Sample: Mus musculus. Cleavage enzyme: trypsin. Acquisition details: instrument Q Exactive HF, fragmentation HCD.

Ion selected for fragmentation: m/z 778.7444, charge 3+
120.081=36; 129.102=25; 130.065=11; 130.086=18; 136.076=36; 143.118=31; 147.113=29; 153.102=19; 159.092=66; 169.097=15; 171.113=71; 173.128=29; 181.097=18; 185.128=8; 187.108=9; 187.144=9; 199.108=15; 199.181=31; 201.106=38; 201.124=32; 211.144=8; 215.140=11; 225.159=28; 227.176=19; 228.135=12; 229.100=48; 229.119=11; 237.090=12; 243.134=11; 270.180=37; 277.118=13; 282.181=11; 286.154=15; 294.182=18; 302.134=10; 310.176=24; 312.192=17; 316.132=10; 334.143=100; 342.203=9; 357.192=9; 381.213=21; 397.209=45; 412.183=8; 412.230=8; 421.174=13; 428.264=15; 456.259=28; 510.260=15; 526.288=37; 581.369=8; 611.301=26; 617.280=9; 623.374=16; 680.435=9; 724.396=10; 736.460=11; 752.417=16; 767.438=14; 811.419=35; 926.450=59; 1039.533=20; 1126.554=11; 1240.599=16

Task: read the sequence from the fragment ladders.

Given a precursor m/z of 778.7444 and a charge of 3+, the neutral mass equals 2333.211 Da.

y ions, from the C-terminus, starting at water plus a proton (19.018):
y1 147.113: +128.095 = K
y2 310.176: +163.063 = Y
y3 381.213: +71.037 = A
y4 510.260: +129.047 = E
y5 611.301: +101.041 = T
y6 724.396: +113.095 = L/I
y7 811.419: +87.023 = S
y8 926.450: +115.031 = D
y9 1039.533: +113.083 = L/I
y10 1126.554: +87.021 = S
y11 1240.599: +114.045 = N
Spacing between the final y ion and MH+: 1093.62 = a stretch of undetermined residues

Here is the b series, read from the N-terminus and starting from a proton (1.007):
b2 171.113: +170.106 = a mass that would fit A + V, or G + L/I
b3 270.180: +99.067 = V
b4 456.259: +186.079 = W
b 767.438: +311.179 = a stretch of undetermined residues

From b 767.438, y 1240.599 and the neutral mass: 327.19 = a stretch of undetermined residues

Putting the steps together: [170.106]VW[311.179][327.19]NSLDSLTEAYK. This is not a full sequence. Read L as L or I.

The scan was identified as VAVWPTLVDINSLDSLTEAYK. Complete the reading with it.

170.106: VA, 170.106 by calculation
311.179: PTL, 311.185 by calculation
327.19: VDI, 327.179 by calculation
The peptide's calculated mass is 2333.215 Da.

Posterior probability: 99%
Annotated peaks: y1-18 at 129.102, y1-17 at 130.086, imm. Y at 136.076, a2 at 143.118, y1 at 147.113, b2-18 at 153.102, imm. W at 159.092, b2 at 171.113, int SL-28 at 173.128, int PT-18 at 181.097, int TL-28 at 187.144, int PT at 199.108, int SL at 201.124, int TL at 215.140, int IN at 228.135, int DI at 229.119, b3 at 270.180, int VW at 286.154, int PTL-18 at 294.182, int TEA at 302.134, y2 at 310.176, int PTL at 312.192, int AVW at 357.192, y3 at 381.213, y7-18(2+) at 397.209, a4 at 428.264, b4 at 456.259, y4 at 510.260, int PTLVD at 526.288, y5 at 611.301, y6 at 724.396, b7 at 767.438, y7 at 811.419, y8 at 926.450, y9 at 1039.533, y10 at 1126.554, y11 at 1240.599